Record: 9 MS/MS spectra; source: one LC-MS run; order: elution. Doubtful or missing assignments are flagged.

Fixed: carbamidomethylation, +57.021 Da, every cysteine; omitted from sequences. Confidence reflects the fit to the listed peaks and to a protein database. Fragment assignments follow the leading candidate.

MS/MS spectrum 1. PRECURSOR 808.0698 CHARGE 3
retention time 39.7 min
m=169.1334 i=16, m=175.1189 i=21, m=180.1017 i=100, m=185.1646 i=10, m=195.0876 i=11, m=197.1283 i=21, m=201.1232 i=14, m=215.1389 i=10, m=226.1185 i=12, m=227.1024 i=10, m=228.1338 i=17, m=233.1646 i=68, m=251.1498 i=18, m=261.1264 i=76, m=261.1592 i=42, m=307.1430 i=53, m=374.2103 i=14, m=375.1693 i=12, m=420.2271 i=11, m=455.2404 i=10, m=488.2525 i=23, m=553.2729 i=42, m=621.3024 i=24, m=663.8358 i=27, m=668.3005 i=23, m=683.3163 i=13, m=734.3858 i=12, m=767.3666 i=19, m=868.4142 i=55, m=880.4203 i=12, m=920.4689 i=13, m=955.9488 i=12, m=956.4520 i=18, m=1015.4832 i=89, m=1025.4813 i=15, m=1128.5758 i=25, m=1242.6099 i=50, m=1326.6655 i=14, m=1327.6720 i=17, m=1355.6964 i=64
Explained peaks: y2+ 307.1430 | y3+ 420.2271 | y5+ 621.3024 | y6+ 734.3858 | y7+ 920.4689 | y16++ 955.9488 | b2+ 261.1592 | y17-H2O++ 1015.4832 | a2+ 233.1646 | internal IHGF 455.2404 | y16++ isotope 956.4520
Ranked matches:
- FIIHGFIDKGEEDWLSNICK with an M+1 precursor 90%
Mods: only the fixed ones; Intensity explained: 32%; Bonds covered: 7 of 19

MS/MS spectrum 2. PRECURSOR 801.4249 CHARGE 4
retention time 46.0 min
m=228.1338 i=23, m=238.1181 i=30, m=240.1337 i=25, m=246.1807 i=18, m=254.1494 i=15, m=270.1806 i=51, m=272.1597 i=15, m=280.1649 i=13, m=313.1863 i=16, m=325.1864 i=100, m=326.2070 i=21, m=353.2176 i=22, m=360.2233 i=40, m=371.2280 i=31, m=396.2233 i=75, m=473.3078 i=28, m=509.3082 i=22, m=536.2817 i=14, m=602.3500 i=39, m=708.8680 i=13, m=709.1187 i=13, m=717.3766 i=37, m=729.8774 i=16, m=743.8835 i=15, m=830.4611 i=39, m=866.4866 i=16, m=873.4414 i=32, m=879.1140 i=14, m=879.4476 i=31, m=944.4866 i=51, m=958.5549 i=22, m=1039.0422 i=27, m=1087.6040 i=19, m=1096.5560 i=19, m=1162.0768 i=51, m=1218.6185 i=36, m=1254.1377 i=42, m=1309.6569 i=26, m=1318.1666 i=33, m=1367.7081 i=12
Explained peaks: y2+ 246.1807 | y3+ 360.2233 | y4+ 473.3078 | y5+ 602.3500 | y6+ 717.3766 | y7+ 830.4611 | y8+ 958.5549 | y9+ 1087.6040 | y10+++ 396.2233 | y14++ 866.4866 | y17++ 1039.0422 | y18++ 1096.5560 | y19++ 1162.0768 | y20++ 1218.6185 | y21++ 1254.1377 | y22++ 1318.1666 | y22+++ 879.1140 | y23++ 1367.7081 | y24+++ 944.4866 | b3+ 270.1806 | b4+ 371.2280 | y22-NH3++ 1309.6569 | b4-H2O+ 353.2176 | internal VQ 228.1338 | internal LGT-H2O 254.1494 | internal LGT 272.1597 | internal QAI 313.1863 | internal PVQ 325.1864 | internal PVQAI 509.3082 | y22+++ isotope 879.4476
Ranked matches:
- VLGTPVQAIMDTEDRELFVEKLDEINVK with an M+1 precursor 99%
Mods: none; Intensity explained: 83%; Bonds covered: 19 of 27

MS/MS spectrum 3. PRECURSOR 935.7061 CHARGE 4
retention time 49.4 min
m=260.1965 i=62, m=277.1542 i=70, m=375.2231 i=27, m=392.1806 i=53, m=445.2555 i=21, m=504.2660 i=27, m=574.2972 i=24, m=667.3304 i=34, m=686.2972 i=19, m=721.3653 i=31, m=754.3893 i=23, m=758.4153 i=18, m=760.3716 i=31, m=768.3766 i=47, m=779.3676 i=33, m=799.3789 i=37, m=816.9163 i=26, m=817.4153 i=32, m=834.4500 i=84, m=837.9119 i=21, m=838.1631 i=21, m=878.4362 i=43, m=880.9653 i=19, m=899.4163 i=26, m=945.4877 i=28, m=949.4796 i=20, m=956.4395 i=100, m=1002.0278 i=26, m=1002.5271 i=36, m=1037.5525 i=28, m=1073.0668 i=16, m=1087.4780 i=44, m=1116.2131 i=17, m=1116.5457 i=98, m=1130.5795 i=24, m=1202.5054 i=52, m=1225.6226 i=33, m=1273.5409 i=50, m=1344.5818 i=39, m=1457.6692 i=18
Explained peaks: y2+ 260.1965 | y3+ 375.2231 | y4+ 504.2660 | y5+ 667.3304 | y6+ 768.3766 | y7+ 899.4163 | y8+ 956.4395 | y9+ 1087.4780 | y10+ 1202.5054 | y11+ 1273.5409 | y12+ 1344.5818 | y13+ 1457.6692 | y29+++ 1116.2131 | b2+ 277.1542 | b3+ 392.1806 | b10+ 1225.6226 | internal PPLH 445.2555 | internal PPLHE 574.2972 | internal PTKDED 686.2972 | internal PPLHEF 721.3653 | y29+++ isotope 1116.5457
Ranked matches:
- YLDPPLHEFLPTKDEDIKELAADMGMTYEDLK with an M+2 precursor 90%
Mods: none; Intensity explained: 61%; Bonds covered: 15 of 31

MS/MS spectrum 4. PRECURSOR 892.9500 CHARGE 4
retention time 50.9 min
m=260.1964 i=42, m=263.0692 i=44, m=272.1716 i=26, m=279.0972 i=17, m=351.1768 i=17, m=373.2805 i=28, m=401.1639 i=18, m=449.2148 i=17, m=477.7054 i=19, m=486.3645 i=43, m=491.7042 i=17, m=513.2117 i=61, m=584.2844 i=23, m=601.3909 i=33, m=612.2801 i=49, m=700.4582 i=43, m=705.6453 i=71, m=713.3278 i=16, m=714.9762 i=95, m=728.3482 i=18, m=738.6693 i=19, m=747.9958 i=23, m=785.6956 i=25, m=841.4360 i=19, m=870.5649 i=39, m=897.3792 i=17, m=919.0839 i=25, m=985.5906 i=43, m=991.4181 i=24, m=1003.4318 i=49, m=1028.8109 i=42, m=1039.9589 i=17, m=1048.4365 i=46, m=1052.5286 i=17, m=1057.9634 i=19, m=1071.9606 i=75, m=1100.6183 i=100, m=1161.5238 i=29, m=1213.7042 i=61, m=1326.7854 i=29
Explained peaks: y2+ 260.1964 | y3+ 373.2805 | y4+ 486.3645 | y5+ 601.3909 | y6+ 700.4582 | y8+ 870.5649 | y9+ 985.5906 | y10+ 1100.6183 | y11+ 1213.7042 | y12+ 1326.7854 | b2+ 263.0692 | b4+ 513.2117 | b5+ 612.2801 | b6+ 713.3278 | b8+ 991.4181 | b9+ 1048.4365 | b10+ 1161.5238 | b18++ 1003.4318 | b19++ 1071.9606 | b19+++ 714.9762 | b20+++ 747.9958 | b21+++ 785.6956 | b25+++ 919.0839 | b4-CH4SO+ 449.2148 | a5+ 584.2844 | internal YD 279.0972 | internal HVGG 351.1768 | internal IDDG 401.1639
Ranked matches:
- DM[Oxidation]IHVTYDGLYDDTHVGGHVLIDDGLVDLLIK with an M+1 precursor 99%
Mods: oxidation on M2; Intensity explained: 79%; Bonds covered: 20 of 31

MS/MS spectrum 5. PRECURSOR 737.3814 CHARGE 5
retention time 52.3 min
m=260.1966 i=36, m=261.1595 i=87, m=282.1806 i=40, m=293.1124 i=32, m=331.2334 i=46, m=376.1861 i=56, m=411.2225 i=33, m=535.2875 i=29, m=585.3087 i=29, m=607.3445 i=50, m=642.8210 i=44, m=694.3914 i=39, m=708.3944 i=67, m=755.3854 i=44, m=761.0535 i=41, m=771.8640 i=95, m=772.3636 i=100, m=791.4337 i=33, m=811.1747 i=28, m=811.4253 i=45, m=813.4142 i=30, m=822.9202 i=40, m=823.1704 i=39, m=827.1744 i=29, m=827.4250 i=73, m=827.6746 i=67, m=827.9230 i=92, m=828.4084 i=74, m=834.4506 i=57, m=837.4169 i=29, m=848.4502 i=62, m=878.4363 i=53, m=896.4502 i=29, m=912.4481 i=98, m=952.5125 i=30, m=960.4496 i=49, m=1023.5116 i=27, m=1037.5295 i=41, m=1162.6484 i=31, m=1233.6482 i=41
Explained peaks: y2+ 260.1966 | y3+ 331.2334 | y5+ 607.3445 | y6+ 708.3944 | y8+ 912.4481 | b2+ 261.1595 | b3+ 376.1861 | y7-CH4SO+ 791.4337 | y7-H2O+ 837.4169 | y8-CH4SO+ 848.4502 | internal PLA 282.1806 | internal PLAE 411.2225
Ranked matches:
- FLDPPLHEFLPHTDEEIKPLAESLGM[Oxidation]TFEALK with an M+2 precursor 60%
- anything else 40%

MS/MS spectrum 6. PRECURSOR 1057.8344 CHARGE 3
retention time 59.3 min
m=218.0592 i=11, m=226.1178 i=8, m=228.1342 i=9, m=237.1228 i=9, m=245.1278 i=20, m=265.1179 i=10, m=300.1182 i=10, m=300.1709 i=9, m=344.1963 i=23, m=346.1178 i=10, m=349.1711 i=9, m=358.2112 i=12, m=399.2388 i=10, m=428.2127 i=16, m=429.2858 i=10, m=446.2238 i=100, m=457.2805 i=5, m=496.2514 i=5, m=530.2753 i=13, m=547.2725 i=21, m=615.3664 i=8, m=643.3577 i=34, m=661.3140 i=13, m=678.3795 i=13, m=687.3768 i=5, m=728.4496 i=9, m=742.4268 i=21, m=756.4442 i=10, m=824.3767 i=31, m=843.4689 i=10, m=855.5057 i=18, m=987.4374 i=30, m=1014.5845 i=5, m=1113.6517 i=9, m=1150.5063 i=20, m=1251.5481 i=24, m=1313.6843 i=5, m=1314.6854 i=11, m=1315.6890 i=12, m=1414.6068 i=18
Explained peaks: y3+ 349.1711 | y4+ 446.2238 | y5+ 547.2725 | y6+ 661.3140 | y7+ 824.3767 | y8+ 987.4374 | y9+ 1150.5063 | y10+ 1251.5481 | y11+ 1414.6068 | b3+ 358.2112 | b4+ 457.2805 | b5+ 643.3577 | b6+ 756.4442 | b7+ 855.5057 | y4-H2O+ 428.2127 | a4+ 429.2858 | a5+ 615.3664 | a6+ 728.4496 | internal GC 218.0592 | internal AVG 228.1342 | internal YT-CO 237.1228 | internal PF 245.1278 | internal YT 265.1179 | internal PSD 300.1182 | internal WL 300.1709 | internal PFV 344.1963 | internal CGQ 346.1178 | internal VWL 399.2388 | internal PFVW 530.2753 | internal PFVWLV 742.4268
Ranked matches:
- LPFVWLVSAVGN[Deamidated]AGCGQYTYYYNTPSDK 45%
- LPFVWLVSAVGNAGCGQYTYYYNTPSDK with an M+1 precursor 40%
- LPFVWLVSAVGNAGCGQ[Deamidated]YTYYYNTPSDK 5%
Either deamidation, or the instrument picked a heavier isotope.

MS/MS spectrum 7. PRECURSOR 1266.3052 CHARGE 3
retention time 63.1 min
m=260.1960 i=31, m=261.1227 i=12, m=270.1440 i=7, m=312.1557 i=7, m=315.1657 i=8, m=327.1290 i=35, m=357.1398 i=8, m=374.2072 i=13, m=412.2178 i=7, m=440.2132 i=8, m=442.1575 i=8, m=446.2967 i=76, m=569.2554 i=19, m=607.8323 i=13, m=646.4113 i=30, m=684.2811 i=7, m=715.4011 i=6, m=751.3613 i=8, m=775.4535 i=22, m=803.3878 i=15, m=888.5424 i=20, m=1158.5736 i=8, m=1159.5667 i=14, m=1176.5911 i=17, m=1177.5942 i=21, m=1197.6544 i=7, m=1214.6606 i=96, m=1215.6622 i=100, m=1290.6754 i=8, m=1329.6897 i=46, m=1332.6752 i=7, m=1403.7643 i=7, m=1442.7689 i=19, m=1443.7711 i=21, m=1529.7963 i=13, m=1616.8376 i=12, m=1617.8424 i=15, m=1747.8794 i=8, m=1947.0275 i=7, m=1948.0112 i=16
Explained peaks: y2+ 260.1960 | y4+ 446.2967 | y6+ 646.4113 | y7+ 775.4535 | y8+ 888.5424 | y11+ 1214.6606 | y11++ 607.8323 | y12+ 1329.6897 | y13+ 1442.7689 | y14+ 1529.7963 | y15+ 1616.8376 | y16+ 1747.8794 | b4+ 315.1657 | b9+ 803.3878 | b12+ 1176.5911 | b12-H2O+ 1158.5736 | b12-NH3+ 1159.5667 | internal PY 261.1227 | internal DPN 327.1290 | internal PYI 374.2072 | internal LDPN 440.2132 | internal DPND 442.1575 | internal PNDIE 569.2554 | internal PYILID 715.4011 | b12+ isotope 1177.5942 | y11+ isotope 1215.6622 | y13+ isotope 1443.7711 | y15+ isotope 1617.8424
Ranked matches:
- GVGTLNSSSPYILIDGVESGTMSSLDPNDIESISVLK with an M+2 precursor 90%
Mods: none; Intensity explained: 88%; Bonds covered: 14 of 36

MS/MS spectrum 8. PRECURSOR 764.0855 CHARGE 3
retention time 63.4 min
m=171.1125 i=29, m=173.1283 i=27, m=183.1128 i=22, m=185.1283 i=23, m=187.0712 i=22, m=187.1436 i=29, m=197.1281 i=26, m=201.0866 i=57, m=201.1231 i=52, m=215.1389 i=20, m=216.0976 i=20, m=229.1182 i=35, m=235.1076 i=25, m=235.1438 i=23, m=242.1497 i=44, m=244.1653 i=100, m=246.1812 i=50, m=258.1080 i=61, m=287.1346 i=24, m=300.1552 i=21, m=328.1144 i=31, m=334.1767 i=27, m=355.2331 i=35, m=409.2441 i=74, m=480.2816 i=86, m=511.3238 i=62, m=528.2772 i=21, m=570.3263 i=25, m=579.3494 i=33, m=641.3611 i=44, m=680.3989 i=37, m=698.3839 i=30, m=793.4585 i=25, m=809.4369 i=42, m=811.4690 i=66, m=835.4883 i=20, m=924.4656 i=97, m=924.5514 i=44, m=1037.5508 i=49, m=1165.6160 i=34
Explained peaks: y2+ 246.1812 | y3+ 409.2441 | y4+ 480.2816 | y5+ 579.3494 | y6+ 680.3989 | y7+ 809.4369 | y8+ 924.4656 | y9+ 1037.5508 | y11+ 1165.6160 | b2+ 171.1125 | b4+ 355.2331 | b6+ 570.3263 | b7+ 641.3611 | b9+ 811.4690 | b10+ 924.5514 | b9-H2O+ 793.4585 | internal TV-CO 173.1283 | internal TV-H2O 183.1128 | internal IA 185.1283 | internal EG 187.0712 | internal AE 201.0866 | internal TV 201.1231 | internal SQ 216.0976 | internal LD 229.1182 | internal AY 235.1076 | internal GIA 242.1497 | internal AEG 258.1080 | internal ASQ 287.1346 | internal ALD 300.1552 | internal VAY 334.1767
Ranked matches:
- IGIASQALGIAEGALDETVAYVK with an M+1 precursor 98%
Mods: none; Intensity explained: 77%; Bonds covered: 15 of 22

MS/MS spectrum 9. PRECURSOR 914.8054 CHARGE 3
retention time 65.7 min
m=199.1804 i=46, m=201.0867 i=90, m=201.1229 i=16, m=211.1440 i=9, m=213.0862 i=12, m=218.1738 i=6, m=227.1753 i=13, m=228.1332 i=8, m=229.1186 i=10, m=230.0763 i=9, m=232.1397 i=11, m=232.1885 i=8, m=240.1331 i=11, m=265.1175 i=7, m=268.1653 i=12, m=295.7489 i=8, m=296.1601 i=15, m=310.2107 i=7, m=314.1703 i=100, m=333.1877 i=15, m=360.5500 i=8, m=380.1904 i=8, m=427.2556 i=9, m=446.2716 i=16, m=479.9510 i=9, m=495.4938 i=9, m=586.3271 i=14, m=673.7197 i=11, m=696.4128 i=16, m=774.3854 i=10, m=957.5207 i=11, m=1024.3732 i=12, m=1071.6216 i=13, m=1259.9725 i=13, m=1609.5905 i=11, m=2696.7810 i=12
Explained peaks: y2+ 232.1397 | y3+ 333.1877 | y4+ 446.2716 | y6+ 696.4128 | y8+ 957.5207 | b2+ 201.0867 | b3+ 314.1703 | b4+ 427.2556 | b3-H2O+ 296.1601 | internal II-CO 199.1804 | internal II 227.1753 | internal GVA 228.1332 | internal ND 230.0763
Ranked matches:
- EAIILATENDAGN[Deamidated]GVAMLFNHLLTGR with an M+1 precursor 70%
- EAIILATEN[Deamidated]DAGNGVAMLFNHLLTGR with an M+1 precursor 15%
- anything else 15%

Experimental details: Proteolytic enzyme: trypsin. Measured on Q Exactive (HCD).